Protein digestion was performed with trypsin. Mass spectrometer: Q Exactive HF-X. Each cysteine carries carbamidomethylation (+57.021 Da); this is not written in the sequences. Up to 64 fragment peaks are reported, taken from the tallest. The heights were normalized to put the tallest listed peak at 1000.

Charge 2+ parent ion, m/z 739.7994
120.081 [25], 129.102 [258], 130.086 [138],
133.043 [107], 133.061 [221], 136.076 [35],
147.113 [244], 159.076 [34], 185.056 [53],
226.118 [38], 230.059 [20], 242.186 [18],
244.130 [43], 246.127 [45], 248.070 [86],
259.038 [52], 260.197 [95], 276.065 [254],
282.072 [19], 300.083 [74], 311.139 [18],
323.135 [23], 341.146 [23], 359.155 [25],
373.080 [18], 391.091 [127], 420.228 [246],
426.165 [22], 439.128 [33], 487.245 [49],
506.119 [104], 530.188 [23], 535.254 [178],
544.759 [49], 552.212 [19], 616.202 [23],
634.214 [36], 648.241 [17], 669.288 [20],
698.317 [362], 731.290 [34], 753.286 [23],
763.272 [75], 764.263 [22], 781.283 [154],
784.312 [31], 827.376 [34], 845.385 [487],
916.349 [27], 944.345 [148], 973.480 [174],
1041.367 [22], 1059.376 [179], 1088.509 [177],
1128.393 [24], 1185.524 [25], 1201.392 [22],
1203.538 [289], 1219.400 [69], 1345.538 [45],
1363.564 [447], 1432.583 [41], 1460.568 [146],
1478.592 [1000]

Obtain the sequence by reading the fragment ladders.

Charge 2+ and m/z 739.7994 put the neutral mass of the precursor at 1477.584 Da.

The y series goes from the C-terminus, and its starting value is water plus a proton (19.018):
y1 147.113: +128.095 = K
y2 260.197: +113.084 = L/I
y3 420.228: +160.031 = C(+57.02)
y4 535.254: +115.026 = D
y5 698.317: +163.063 = Y
y6 845.385: +147.068 = F
y7 973.480: +128.095 = K
y8 1088.509: +115.029 = D
y9 1203.538: +115.029 = D
y10 1363.564: +160.026 = C(+57.02)
How far from the last y ion to MH+? 115.03 = D

b series | from N-terminus | start H+ (1.007):
b2 276.065: +275.058 = possibly C(+57.02) + D (order not shown)
b3 391.091: +115.026 = D
b4 506.119: +115.028 = D
b5 634.214: +128.095 = K
b6 781.283: +147.069 = F
b7 944.345: +163.062 = Y
b8 1059.376: +115.031 = D
b9 1219.400: +160.024 = C(+57.02)
From the last b ion up to MH+ less water: 241.18 = possibly K + L/I (order not shown)

The peptide DCDDKFYDCLK is the match, with a theoretical mass of 1477.585 Da. Telling L from I takes more than these masses.

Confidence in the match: 99%
Assignments: 147.113 = y1, 260.197 = y2, 420.228 = y3, 535.254 = y4, 698.317 = y5, 845.385 = y6, 973.480 = y7, 487.245 = y7²⁺, 1088.509 = y8, 544.759 = y8²⁺, 1203.538 = y9, 1363.564 = y10, 276.065 = b2, 391.091 = b3, 506.119 = b4, 634.214 = b5, 781.283 = b6, 944.345 = b7, 1059.376 = b8, 530.188 = b8²⁺, 1219.400 = b9, 129.102 = y1-H2O, 130.086 = y1-NH3, 242.186 = y2-H2O, 341.146 = y5-NH3²⁺, 827.376 = y6-H2O, 1185.524 = y9-H2O, 373.080 = b3-H2O, 616.202 = b5-H2O, 763.272 = b6-H2O, 764.263 = b6-NH3, 1041.367 = b8-H2O, 1201.392 = b9-H2O, 248.070 = a2, 753.286 = a6, 916.349 = a7, 731.290 = p-NH3²⁺, 1478.592 = p, 244.130 = DK internal, 311.139 = FY internal, 359.155 = DDK internal, 426.165 = FYD internal, 439.128 = YDC internal, 552.212 = YDCL internal, 120.081 = imm. F, 133.043 = imm. C(cam), 136.076 = imm. Y